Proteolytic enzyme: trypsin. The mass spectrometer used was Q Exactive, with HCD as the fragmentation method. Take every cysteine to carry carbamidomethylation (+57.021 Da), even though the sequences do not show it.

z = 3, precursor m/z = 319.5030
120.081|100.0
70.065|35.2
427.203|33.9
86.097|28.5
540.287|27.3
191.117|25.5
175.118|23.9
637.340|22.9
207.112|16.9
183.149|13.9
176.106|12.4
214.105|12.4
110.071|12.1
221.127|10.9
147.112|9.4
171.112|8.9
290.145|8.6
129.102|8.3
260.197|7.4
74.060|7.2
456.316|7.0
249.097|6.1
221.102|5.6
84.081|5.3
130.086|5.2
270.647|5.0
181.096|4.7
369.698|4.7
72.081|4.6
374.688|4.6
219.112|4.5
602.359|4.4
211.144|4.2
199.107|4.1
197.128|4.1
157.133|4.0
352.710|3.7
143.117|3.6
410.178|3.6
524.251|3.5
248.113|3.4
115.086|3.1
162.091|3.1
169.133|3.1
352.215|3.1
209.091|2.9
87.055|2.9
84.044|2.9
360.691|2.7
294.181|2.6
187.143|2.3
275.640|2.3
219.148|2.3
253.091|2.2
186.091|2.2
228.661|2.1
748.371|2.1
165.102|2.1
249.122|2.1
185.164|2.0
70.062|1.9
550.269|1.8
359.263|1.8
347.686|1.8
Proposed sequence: AFTPLHDR
Estimated probability: 99%
Could also be: none
Modifications: none
Backbone bonds with an ion: 6 of 7
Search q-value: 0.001
Precursor neutral mass: 955.487 Da
What each peak is: Imm-P (70.07), Imm-T (74.06), Imm-L/I (86.10), Imm-H (110.07), Imm-F (120.08), int. TP-CO (171.11), y1 (175.12), int. TP-H2O (181.10), int. PL-CO (183.15), a2 (191.12), int. TP (199.11), int. PL (211.14), y3^2 (214.11), b2 (219.11), int. FT-CO (221.13), int. FT (249.12), int. HD (253.09), y4^2 (270.65), y2 (290.15), y6-H2O^2 (360.69), y6^2 (369.70), y3-NH3 (410.18), y3 (427.20), y4 (540.29), y5 (637.34)